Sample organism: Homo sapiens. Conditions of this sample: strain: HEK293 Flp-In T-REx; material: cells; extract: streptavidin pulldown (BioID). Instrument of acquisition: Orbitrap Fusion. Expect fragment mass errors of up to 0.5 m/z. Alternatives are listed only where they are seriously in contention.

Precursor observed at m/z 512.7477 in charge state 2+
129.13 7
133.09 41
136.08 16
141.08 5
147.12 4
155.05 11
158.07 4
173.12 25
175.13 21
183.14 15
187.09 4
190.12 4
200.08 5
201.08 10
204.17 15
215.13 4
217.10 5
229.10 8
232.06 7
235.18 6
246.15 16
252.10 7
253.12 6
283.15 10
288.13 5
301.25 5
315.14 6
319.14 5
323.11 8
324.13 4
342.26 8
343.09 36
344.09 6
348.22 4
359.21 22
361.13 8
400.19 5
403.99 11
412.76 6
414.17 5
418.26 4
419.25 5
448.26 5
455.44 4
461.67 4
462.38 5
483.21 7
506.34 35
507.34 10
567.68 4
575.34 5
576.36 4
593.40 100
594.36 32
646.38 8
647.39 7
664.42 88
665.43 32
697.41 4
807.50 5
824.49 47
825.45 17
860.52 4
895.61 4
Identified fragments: 593.40 is y5; 664.42 is y6; 824.49 is y7; 343.09 is b3-H2O; 506.34 is y4; 665.43 is y6 isotope; 594.36 is y5 isotope; 173.12 is a2; 359.21 is y3; 175.13 is y1; 825.45 is y7 isotope; 246.15 is y2; 183.14 is b2-H2O; 201.08 is b2; 507.34 is y4 isotope; 229.10 is y2-NH3; 646.38 is y6-H2O; 361.13 is b3; 342.26 is y3-NH3; 412.76 is y7++; 575.34 is y5-H2O; 414.17 is b4-H2O; 448.26 is y8++; 158.07 is y1-NH3
Peptide: EAC(+57.02)ASFLAR
Posterior probability: 0.99
Alternatives: none close
Mods: carbamidomethylation on C3
Chemical formula: C43H69N13O14S
Precursor error: +0.1 ppm
Explained intensity: 67%
Bonds covered: 8 of 8
Residues whose order the peaks leave open: none